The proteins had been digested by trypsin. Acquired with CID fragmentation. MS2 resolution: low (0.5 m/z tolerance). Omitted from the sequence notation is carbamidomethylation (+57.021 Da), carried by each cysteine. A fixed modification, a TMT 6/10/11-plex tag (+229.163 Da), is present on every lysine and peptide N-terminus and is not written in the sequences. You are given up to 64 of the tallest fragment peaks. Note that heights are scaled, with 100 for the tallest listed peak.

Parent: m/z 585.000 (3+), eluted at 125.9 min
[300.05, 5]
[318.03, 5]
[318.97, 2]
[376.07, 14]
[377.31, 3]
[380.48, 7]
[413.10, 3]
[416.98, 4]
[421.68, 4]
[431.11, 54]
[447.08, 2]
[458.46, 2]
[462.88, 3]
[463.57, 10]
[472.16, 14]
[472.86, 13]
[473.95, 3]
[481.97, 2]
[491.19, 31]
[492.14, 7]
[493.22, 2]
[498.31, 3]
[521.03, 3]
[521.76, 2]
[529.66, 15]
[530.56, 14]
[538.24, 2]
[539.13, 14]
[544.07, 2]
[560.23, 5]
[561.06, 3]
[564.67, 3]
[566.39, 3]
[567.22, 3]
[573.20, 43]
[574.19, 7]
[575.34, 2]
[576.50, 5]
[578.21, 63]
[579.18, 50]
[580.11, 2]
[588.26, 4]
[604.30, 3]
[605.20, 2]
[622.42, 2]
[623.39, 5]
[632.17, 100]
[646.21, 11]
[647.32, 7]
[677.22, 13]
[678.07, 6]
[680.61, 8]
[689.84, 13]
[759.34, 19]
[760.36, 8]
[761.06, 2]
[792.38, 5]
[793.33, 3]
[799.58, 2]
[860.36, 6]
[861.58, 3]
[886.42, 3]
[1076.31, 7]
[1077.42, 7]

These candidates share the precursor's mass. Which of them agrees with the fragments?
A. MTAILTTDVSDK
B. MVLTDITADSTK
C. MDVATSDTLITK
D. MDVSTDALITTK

Final answer: A, MTAILTTDVSDK. The matched b and y ions number 10 for A, 4 for B, 3 for C and 3 for D.

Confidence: 0.99
Ion assignments: 376.07 [y1+] | 491.19 [y2+] | 578.21 [y3+] | 677.22 [y4+] | 792.38 [y5+] | 759.34 [b5+] | 860.36 [b6+] | 431.11 [b6++] | 539.13 [b8++] | 588.26 [b9++] | 632.17 [b10++] | 689.84 [b11++] | 472.16 [b7-H2O++] | 529.66 [b8-H2O++] | 646.21 [b4+ or y10++] | 492.14 [y2+ M+1] | 678.07 [y4+ M+1] | 760.36 [b5+ M+1] | 793.33 [y5+ M+1]